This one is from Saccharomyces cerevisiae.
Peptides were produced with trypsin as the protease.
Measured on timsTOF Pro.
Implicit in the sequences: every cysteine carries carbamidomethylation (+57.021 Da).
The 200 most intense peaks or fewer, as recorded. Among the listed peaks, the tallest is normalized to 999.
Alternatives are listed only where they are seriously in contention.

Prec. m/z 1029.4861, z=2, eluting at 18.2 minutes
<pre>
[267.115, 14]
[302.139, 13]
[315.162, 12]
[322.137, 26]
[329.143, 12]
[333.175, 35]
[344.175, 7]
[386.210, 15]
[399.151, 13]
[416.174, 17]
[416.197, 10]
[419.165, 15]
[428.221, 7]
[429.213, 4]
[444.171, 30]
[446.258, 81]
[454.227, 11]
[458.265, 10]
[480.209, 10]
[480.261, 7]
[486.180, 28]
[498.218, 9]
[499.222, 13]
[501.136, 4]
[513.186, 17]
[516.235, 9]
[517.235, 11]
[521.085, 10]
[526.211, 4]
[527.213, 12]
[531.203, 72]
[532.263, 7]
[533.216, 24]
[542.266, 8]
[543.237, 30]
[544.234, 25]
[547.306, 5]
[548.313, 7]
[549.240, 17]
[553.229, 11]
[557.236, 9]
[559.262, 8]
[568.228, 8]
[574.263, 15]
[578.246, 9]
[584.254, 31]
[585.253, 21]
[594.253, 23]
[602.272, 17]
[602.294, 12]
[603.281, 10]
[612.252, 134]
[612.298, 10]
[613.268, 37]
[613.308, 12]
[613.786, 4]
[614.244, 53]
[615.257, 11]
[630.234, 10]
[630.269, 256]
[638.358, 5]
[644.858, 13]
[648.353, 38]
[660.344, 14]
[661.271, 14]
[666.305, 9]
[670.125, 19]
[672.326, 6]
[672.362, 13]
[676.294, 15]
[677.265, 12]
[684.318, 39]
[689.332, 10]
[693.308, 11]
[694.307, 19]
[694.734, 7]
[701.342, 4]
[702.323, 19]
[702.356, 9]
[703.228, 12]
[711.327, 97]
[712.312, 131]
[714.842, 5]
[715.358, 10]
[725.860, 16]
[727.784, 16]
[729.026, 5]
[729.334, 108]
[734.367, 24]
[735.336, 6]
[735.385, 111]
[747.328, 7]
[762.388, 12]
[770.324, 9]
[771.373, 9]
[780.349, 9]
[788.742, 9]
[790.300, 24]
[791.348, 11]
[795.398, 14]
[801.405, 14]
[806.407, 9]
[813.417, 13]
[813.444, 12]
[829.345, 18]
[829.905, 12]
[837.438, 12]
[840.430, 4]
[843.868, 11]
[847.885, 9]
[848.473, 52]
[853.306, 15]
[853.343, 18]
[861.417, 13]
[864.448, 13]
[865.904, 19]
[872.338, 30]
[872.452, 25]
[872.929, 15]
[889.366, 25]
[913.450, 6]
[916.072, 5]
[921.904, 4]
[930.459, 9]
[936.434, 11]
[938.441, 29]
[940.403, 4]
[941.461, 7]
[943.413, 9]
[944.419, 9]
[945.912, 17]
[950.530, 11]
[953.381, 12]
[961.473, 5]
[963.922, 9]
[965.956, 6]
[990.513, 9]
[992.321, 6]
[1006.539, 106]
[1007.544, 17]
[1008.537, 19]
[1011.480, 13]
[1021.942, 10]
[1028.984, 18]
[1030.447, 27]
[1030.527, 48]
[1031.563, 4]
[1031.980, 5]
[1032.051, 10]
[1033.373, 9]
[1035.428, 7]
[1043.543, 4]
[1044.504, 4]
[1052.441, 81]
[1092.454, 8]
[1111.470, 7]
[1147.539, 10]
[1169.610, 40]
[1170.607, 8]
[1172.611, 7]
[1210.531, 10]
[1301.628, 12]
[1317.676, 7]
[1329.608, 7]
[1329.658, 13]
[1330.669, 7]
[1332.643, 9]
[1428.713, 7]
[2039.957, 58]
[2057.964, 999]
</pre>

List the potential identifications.
SVDDNVVCYGTLSTTLEGK (near certain, 99%)

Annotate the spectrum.
2057.964: prec, 630.269: b6, 612.252: b6-H2O, 712.312: b7-NH3, 735.385: y7, 729.334: b7, 1006.539: y10, 711.327: b7-H2O, 1052.441: b9, 446.258: y4, 531.203: b5, 848.473: y8, 1169.610: y11, 648.353: y6, 333.175: y3, 872.338: b8-NH3, 444.171: internal VDDN, 322.137: internal YGT, 889.366: b8, 602.272: a6, 1007.544: y10 isotope, 513.186: b5-H2O, 399.151: b4-H2O, 315.162: y3-H2O, 329.143: internal DNV, 936.434: y17^2, 603.281: a6 isotope, 1170.607: y11 isotope, 1428.713: y13, 714.842: y13^2, 547.306: y5, 701.342: a7

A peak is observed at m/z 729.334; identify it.
That peak, m/z 729.334, is b7: the first 7 residues (SVDDNVV), charge 1+.

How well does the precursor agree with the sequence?
That is an error of -2.3 ppm, since the calculated m/z is 1029.4884.

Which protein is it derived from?
Putative uncharacterized protein YHR045W (YHR045W, P38775), residues 470 to 488.

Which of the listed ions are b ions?
b5, b6, b7, b8 and b9.